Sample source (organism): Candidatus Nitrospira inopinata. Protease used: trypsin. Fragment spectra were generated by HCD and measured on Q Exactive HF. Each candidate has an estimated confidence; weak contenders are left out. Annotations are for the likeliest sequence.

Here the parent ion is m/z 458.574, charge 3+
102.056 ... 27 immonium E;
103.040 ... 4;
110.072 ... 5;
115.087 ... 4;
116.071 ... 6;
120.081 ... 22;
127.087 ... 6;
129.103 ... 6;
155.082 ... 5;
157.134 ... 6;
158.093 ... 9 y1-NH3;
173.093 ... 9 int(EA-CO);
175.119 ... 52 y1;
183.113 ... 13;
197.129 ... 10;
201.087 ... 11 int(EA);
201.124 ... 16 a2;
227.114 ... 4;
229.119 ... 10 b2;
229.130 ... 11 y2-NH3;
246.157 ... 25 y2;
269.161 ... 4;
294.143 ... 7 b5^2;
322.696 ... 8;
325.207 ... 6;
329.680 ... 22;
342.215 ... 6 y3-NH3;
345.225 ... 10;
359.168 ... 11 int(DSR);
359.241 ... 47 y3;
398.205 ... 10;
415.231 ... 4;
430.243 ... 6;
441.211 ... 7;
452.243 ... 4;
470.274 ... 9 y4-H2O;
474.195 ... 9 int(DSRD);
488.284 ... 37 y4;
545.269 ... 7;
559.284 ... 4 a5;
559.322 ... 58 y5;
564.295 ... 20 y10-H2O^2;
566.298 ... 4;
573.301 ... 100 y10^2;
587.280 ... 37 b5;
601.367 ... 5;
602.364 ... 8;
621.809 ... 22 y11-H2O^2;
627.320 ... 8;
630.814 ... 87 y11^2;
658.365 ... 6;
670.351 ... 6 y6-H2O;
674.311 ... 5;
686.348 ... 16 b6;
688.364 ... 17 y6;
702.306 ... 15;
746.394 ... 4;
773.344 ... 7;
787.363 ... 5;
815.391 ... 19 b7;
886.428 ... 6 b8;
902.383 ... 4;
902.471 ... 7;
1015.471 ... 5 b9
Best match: LDSRDVEAELAR
Estimated probability: 99%
Mods: none | Monoisotopic mass: 1372.6947 Da | Matched intensity: 73% | Bond coverage: 9 of 11 | From protein: Putative RND-type efflux transporter, membrane-fusion protein (NITINOP_0715, A0A0S4KR91) | Species: Candidatus Nitrospira | Order not fixed by the main ion series: S3-D5